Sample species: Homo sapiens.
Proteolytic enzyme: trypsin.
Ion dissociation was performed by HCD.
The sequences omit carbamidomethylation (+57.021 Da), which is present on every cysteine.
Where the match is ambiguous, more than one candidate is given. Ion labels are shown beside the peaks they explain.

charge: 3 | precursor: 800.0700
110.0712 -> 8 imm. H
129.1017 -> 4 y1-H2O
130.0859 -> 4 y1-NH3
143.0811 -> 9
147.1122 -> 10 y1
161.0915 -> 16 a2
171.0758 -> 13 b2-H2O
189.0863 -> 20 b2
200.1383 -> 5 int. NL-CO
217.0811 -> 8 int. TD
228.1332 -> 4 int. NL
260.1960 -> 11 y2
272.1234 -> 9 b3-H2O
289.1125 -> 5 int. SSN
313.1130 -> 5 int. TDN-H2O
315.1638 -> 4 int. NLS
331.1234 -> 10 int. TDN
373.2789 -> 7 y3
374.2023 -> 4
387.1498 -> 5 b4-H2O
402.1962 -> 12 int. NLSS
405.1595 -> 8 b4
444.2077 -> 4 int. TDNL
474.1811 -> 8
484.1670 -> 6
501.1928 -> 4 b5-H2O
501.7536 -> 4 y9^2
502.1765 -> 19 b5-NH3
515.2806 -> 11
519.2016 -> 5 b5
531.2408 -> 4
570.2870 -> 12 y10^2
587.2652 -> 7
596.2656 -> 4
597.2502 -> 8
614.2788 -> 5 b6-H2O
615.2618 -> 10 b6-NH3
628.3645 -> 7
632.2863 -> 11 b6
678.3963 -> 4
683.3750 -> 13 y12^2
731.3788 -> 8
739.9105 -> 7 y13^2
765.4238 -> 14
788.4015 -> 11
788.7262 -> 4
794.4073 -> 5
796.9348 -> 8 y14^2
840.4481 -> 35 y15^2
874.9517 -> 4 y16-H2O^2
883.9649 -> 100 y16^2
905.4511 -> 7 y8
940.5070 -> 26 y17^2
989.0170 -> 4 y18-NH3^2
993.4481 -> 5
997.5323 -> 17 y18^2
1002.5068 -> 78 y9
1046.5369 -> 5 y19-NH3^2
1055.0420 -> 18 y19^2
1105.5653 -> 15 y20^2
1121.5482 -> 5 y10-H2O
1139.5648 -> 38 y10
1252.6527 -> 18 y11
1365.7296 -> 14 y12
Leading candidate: TSTDNLSSNIIIHPSENSDILK (prob. 99%)
Explained intensity: 85% | Backbone bonds with an ion: 16 of 21 | From protein: Coiled-coil domain-containing protein 110 (CCDC110, Q8TBZ0) | Taxon: Homo sapiens | Order not fixed by the main ion series: T1-S2, S15-D19